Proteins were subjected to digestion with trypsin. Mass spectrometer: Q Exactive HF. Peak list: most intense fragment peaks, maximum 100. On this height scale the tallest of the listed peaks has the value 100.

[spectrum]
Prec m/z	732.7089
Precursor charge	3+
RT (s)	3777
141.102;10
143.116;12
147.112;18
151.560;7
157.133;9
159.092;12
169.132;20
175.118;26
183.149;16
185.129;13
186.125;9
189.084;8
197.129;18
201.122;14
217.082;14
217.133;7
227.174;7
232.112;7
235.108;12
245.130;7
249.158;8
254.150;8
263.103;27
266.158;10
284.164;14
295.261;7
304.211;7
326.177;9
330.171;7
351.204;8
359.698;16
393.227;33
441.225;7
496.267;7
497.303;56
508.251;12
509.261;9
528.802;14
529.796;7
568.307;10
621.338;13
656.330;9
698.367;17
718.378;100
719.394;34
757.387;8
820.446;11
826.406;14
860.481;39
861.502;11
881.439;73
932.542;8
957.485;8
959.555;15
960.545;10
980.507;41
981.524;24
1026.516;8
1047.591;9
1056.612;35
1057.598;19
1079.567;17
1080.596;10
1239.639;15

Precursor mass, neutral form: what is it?
With 1.00728 as the proton mass, (m/z − 1.00728) × 3 = 2195.105 Da.

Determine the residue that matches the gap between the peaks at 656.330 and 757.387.
Difference 101.057, in line with threonine (T) (residue mass 101.048).

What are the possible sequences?
#1 LASGGAAGATSLC[+57.0215]VVYPLDFAR | 99%

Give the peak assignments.
157.133 = a2 | 175.118 = y1 | 185.129 = b2 | 254.150 = b3-H2O | 359.698 = y6++ | 393.227 = y3 | 441.225 = y7++ | 508.251 = y4 | 621.338 = y5 | 656.330 = b9 | 718.378 = y6 | 757.387 = b10 | 826.406 = b11-H2O | 881.439 = y7 | 957.485 = b12 | 980.507 = y8 | 1079.567 = y9 | 1239.639 = y10

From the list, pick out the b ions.
b2, b9, b10 and b12.

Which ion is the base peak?
The identity of the m/z 718.378 peak is y6: the last 6 residues (PLDFAR), charge 1+.

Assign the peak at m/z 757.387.
m/z 757.387, ion b10, the first 10 residues (LASGGAAGAT), charge 1+.